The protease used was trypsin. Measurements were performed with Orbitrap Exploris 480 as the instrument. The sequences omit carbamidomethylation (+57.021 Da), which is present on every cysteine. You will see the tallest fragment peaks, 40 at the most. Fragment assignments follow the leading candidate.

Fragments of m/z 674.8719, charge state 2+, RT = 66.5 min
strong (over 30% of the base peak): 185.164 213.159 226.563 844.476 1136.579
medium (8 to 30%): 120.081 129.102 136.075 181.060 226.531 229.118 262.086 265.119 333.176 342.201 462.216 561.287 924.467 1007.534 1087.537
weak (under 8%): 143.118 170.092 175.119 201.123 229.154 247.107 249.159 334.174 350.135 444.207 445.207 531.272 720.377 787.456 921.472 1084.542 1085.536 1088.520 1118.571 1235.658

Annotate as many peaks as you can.
m/z 333.176: y3 +GEK
m/z 462.216: y4 +E
m/z 561.287: y5 +V
m/z 787.456: y7 +II
m/z 844.476: y8 +G
m/z 1007.534: y9 +Y
m/z 1136.579: y10 +E
m/z 1235.658: y11 +V
m/z 213.159: b2 +LV
m/z 342.201: b3 +E
m/z 129.102: y1-H2O
m/z 444.207: y4-H2O
m/z 1118.571: y10-H2O
m/z 185.164: a2
m/z 201.123: internal VE-CO
m/z 229.118: internal VE
m/z 334.174: internal YGI
m/z 350.135: internal EYG
m/z 136.075: Imm-Y

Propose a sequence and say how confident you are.
LVEYGIIVEGEK (prob. 99%)

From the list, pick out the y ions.
y3, y4, y5, y7, y8, y9, y10 and y11.

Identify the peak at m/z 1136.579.
m/z 1136.579 represents y10, namely the last 10 residues (EYGIIVEGEK), charge 1+.

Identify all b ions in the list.
b2 and b3.